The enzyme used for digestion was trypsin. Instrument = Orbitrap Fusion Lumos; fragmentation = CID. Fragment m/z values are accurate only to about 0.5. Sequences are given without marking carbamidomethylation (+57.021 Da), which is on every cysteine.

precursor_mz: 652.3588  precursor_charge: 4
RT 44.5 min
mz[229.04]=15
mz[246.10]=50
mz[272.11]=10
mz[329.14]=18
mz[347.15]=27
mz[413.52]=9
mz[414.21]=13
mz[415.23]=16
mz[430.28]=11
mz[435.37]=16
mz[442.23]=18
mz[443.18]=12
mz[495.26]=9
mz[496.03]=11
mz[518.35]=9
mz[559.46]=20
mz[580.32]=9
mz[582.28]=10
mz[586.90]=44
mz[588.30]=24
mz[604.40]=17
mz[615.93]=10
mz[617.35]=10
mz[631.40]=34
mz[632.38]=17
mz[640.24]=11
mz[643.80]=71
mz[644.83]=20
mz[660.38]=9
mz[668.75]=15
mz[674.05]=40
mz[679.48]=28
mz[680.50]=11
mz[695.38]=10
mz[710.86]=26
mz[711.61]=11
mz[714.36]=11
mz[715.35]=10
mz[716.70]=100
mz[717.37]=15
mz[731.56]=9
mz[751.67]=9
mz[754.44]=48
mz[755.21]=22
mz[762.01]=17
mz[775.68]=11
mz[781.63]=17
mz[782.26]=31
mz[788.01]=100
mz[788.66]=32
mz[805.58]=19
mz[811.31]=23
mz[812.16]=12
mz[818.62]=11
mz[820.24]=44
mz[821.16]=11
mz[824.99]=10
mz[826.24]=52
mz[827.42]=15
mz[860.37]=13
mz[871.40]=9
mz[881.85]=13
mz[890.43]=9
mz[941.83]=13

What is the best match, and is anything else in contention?
MNTLQSGILVVDKPAGVTSHQVVGR
Confidence: 99%
Close rivals: none found

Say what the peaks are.
m/z 430.28: y4
m/z 695.38: y6
m/z 782.26: y7
m/z 604.40: y12^2
m/z 824.99: y16^2
m/z 881.85: y17^2
m/z 674.05: y20^3
m/z 716.70: y21^3
m/z 754.44: y22^3
m/z 788.01: y23^3
m/z 826.24: y24^3
m/z 246.10: b2
m/z 347.15: b3
m/z 588.30: b5
m/z 229.04: b2-17
m/z 329.14: b3-18
m/z 714.36: b7-18
m/z 442.23: b4-18 or y8^2
m/z 775.68: y15^2 or b15-18^2